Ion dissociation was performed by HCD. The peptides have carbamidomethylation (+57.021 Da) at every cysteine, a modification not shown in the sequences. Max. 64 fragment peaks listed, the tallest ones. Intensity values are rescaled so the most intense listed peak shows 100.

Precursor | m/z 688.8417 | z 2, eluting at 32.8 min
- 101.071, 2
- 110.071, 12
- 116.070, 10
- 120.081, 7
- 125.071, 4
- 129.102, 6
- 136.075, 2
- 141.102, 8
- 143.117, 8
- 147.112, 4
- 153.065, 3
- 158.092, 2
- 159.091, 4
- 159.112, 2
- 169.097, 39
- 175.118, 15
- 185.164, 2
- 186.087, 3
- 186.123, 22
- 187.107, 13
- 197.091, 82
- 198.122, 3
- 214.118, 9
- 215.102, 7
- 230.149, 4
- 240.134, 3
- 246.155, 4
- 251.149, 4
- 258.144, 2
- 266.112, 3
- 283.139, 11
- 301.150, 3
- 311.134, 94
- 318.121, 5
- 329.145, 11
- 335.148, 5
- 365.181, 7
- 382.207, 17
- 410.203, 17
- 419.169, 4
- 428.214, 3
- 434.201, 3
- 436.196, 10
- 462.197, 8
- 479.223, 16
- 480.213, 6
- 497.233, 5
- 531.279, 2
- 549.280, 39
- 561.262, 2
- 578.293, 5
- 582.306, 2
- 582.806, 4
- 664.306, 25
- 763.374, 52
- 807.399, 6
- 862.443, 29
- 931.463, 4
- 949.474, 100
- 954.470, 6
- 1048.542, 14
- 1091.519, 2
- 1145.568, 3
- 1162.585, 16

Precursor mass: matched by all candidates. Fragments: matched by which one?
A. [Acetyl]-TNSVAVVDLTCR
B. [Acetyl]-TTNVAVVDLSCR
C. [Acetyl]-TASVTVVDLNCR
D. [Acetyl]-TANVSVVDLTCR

Answer: D ([Acetyl]-TANVSVVDLTCR). b and y ions matched to peaks: 7 for A, 2 for B, 4 for C and 13 for D.

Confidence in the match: confident, 99%
Assigned peaks: 116.07 (a(1)+); 158.09 (y(1)-NH3+); 175.12 (y(1)+); 186.09 (internal-AN); 186.12 (internal-NV-CO); 187.11 (a(2)+); 197.09 (b(2)-H2O+); 214.12 (internal-NV); 215.10 (b(2)+); 301.15 (a(3)+); 311.13 (b(3)-H2O+); 318.12 (y(2)-NH3+); 329.15 (b(3)+); 335.15 (y(2)+); 410.20 (b(4)-H2O+); 419.17 (y(3)-NH3+); 428.21 (b(4)+); 436.20 (y(3)+); 497.23 (b(5)-H2O+); 549.28 (y(4)+); 664.31 (y(5)+); 763.37 (y(6)+); 862.44 (y(7)+); 931.46 (y(8)-H2O+); 949.47 (y(8)+); 1048.54 (y(9)+); 1145.57 (y(10)-NH3+); 1162.59 (y(10)+)